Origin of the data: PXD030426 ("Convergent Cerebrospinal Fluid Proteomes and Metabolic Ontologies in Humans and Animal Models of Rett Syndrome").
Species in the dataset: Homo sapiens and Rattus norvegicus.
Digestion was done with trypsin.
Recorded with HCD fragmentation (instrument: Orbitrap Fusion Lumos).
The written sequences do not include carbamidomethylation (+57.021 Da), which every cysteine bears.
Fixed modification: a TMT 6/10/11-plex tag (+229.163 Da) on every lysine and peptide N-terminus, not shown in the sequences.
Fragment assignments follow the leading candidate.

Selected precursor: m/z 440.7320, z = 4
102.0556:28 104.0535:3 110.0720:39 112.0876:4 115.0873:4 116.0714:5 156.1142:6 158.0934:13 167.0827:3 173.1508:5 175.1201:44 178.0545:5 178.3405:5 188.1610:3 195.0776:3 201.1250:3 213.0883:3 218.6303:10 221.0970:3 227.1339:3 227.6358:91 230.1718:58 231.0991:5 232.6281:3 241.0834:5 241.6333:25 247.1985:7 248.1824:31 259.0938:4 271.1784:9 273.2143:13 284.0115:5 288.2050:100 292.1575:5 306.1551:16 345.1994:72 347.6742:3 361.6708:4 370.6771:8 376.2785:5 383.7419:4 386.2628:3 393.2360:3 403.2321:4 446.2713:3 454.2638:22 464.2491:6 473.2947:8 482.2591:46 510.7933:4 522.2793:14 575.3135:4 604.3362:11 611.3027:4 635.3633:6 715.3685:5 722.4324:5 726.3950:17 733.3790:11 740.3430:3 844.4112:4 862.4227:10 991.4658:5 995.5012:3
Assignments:
m/z 175.1201: y_1 +R
m/z 288.2050: y_2 +L
m/z 403.2321: y_3 +D
m/z 446.2713: y_5^2 +MK
m/z 510.7933: y_6^2 +E
m/z 575.3135: y_7^2 +E
m/z 345.1994: b_1 +N(deam)
m/z 482.2591: b_2 +H
m/z 241.6333: b_2^2
m/z 611.3027: b_3 +E
m/z 306.1551: b_3^2
m/z 740.3430: b_4 +E
m/z 370.6771: b_4^2
m/z 158.0934: y_1-NH3
m/z 271.1784: y_2-NH3
m/z 464.2491: b_2-H2O
m/z 232.6281: b_2-H2O^2
m/z 361.6708: b_4-H2O^2
m/z 454.2638: a_2
m/z 231.0991: internal EE-CO
m/z 241.0834: internal EE-H2O
m/z 259.0938: internal EE
m/z 473.2947: internal KD
m/z 604.3362: internal MKD
m/z 733.3790: internal EMKD
m/z 102.0556: immonium E
m/z 104.0535: immonium M
m/z 110.0720: immonium H
m/z 112.0876: immonium R-NH3
m/z 230.1718: whole tag
Call: N(deam)HEEEMKDLR (prob. 0.99)
Formula: C68[13C]8H124N18[15N]2O25S; Theoretical neutral mass: 1758.8976 Da; Error: +0.7 ppm; Explained intensity: 65%; Protein: Keratin, type I cytoskeletal 10 (KRT10, P13645); Residues: 286-295; Organism: Homo sapiens